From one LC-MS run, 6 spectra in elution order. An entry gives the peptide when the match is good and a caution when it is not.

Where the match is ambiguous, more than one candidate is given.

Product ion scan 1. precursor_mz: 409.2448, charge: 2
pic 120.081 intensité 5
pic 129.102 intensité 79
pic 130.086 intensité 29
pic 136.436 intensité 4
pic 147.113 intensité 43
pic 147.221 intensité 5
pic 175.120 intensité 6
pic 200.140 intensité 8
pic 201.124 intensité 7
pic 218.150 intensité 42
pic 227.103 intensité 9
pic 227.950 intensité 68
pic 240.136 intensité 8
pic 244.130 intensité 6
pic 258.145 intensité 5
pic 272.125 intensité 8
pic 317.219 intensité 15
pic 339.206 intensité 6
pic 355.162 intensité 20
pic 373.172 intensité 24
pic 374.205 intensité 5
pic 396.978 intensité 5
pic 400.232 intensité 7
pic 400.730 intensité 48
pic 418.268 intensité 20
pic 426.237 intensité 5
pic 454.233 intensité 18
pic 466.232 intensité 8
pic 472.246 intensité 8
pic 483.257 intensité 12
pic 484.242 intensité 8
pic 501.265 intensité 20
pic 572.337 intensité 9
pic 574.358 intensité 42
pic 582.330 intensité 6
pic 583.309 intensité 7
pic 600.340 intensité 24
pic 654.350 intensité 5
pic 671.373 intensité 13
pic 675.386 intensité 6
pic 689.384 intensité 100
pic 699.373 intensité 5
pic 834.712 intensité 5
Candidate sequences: {"KDGVTVAK": "near certain, 99%"}
Matched intensity: 76%
Neutral mass: 816.475 Da
Peak identities: y1-H2O 129.102; y1-NH3 130.086; y1 147.113; y2-H2O 200.140; y2-NH3 201.124; y2 218.150; b2-NH3 227.103; int GVT-H2O 240.136; b2 244.130; int GVT 258.145; int DGV 272.125; y3 317.219; int DGVT 373.172; parent-NH3^2 400.730; y4 418.268; b5-H2O 483.257; b5-NH3 484.242; b5 501.265; a6 572.337; y6 574.358; b6-H2O 582.330; b6-NH3 583.309; b6 600.340; b7-NH3 654.350; b7 671.373; y7 689.384

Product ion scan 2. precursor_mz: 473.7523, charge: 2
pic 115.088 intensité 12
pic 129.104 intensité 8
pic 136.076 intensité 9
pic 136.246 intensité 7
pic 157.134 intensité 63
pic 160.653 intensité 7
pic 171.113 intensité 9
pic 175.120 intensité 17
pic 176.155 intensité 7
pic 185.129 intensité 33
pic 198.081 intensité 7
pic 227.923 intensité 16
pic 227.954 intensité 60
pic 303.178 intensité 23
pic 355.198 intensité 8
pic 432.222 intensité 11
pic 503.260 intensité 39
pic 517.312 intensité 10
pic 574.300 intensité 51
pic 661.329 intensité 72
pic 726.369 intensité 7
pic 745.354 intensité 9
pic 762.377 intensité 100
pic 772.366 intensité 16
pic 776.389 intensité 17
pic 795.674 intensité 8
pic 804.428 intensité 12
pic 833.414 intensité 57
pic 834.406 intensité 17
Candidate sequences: {"ALTSAAQ[+0.9840]QR": "very likely, 90%", "ALTSAAQQ[+0.9840]R": "long shot, 5%"}
Localization is not certain.
Matched intensity: 60%
Neutral mass: 945.490 Da
Peak identities for the leading candidate: a2 157.134; y1 175.120; b2 185.129; y2 303.178; b4-H2O 355.198; y3 432.222; y4 503.260; y5 574.300; y6 661.329; y7-NH3 745.354; y7 762.377

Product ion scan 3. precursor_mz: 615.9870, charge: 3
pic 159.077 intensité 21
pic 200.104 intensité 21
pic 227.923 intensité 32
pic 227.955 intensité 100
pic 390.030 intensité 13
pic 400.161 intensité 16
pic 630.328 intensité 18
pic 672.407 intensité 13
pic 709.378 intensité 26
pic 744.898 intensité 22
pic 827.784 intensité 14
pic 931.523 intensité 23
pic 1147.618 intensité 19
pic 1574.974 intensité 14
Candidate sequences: {"SAAQAAAQTN[+0.9840]STAAGKQLR": "likely, 75%", "SAAQAAAQ[+0.9840]TNSTAAGKQLR": "long shot, 5%"}
Localization is not certain.
Neutral mass: 1844.939 Da
Peak identities for the leading candidate: b2 159.077; int AAG 200.104; y6 672.407; y14^2 709.378; y15^2 744.898; y9 931.523; y11 1147.618

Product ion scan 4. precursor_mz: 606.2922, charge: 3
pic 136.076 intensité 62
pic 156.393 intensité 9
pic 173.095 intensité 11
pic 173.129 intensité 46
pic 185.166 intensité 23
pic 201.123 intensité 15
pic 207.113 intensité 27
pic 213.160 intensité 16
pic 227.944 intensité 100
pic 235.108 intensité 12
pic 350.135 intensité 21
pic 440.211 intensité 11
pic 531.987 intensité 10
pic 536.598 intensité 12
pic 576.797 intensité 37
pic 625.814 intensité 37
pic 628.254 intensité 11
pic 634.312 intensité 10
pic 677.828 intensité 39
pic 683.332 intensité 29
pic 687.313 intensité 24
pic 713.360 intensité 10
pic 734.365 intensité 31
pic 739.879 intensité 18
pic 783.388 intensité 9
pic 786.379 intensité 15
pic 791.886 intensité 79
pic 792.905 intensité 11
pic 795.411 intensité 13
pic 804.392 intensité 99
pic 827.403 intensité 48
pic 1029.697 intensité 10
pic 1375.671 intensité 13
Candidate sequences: {"YADLSDAANRN[+0.9840]HEALR": "toss-up, 50%", "YADLSDAAN[+0.9840]RNHEALR": "long shot, 35%"}
Localization is not certain.
Neutral mass: 1815.855 Da
Peak identities for the leading candidate: imm Y 136.076; a2 207.113; b2 235.108; b3 350.135; y10^2 576.797; y11^2 634.312; y12^2 677.828; y13^2 734.365; y14^2 791.886; y15^2 827.403

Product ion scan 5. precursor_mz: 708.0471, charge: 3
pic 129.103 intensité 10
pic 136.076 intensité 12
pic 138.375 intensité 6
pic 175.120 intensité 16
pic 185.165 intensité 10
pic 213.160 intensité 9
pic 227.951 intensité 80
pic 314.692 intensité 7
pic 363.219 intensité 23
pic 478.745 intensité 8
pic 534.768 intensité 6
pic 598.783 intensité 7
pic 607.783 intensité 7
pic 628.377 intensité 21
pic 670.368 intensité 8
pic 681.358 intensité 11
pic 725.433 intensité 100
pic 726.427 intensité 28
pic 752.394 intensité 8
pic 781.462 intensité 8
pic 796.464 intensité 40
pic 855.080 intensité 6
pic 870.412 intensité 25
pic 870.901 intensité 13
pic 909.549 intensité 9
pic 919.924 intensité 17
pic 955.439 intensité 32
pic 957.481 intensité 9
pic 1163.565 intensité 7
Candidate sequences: {"KANN[+0.9840]IQEASQQLAPPAALTR": "long shot, 25%", "KAN[+0.9840]NIQEASQQLAPPAALTR": "long shot, 25%", "KANNIQEASQ[+0.9840]QLAPPAALTR": "long shot, 15%", "KANNIQEASQQ[+0.9840]LAPPAALTR": "long shot, 15%"}
Neutral mass: 2121.119 Da
Peak identities for the leading candidate: y1 175.120; y6^2 314.692; y7^2 363.219; b11-NH3^2 598.783; y6 628.377; y7 725.433; y8 796.464; y9 909.549; b9 957.481

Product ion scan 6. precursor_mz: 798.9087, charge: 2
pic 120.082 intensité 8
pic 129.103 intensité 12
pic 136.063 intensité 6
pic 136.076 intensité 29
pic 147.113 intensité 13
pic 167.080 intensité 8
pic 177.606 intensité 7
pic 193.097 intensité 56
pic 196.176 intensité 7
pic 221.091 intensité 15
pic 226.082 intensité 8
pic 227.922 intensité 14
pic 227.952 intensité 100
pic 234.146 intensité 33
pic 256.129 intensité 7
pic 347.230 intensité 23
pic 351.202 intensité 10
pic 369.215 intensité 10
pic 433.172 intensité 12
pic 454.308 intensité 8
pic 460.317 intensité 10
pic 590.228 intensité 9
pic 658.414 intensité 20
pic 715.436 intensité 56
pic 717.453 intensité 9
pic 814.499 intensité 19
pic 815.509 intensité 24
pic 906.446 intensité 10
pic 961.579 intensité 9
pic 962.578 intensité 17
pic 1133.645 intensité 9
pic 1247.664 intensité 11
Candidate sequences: {"GYENGNFVGPTIISK selected as M+1": "toss-up, 55%", "GYEN[+0.9840]GNFVGPTIISK": "long shot, 35%"}
The extra dalton could be deamidation or an isotope peak.
Neutral mass: 1595.803 Da (M+1 peak)
Peak identities for the leading candidate: imm F 120.082; y1-H2O 129.103; imm Y 136.076; y1 147.113; a2 193.097; b2 221.091; y2 234.146; int GPT 256.129; y3 347.230; int GPTI 369.215; y4 460.317; y6 658.414; y7 715.436; y8 814.499; y8 13C 815.509; y9 961.579; y9 13C 962.578

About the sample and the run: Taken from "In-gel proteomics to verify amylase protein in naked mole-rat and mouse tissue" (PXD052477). Species in the dataset: Mus musculus and Heterocephalus glaber. The study asks how naked mole-rat hearts handle glycogen under anoxia and whether amylase protein is present in naked mole-rat and mouse organs. Heart, liver and brain homogenates from both species were separated by SDS-PAGE, and bands in the expected amylase size ranges were excised and analysed by proteomics to verify amylase. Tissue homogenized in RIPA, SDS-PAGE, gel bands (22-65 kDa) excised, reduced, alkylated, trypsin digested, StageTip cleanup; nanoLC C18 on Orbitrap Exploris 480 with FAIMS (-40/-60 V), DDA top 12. Conditions of this sample: extract: in-gel tryptic digest. For digestion, trypsin was used. Fragment spectra were generated by HCD and measured on Orbitrap Exploris 480.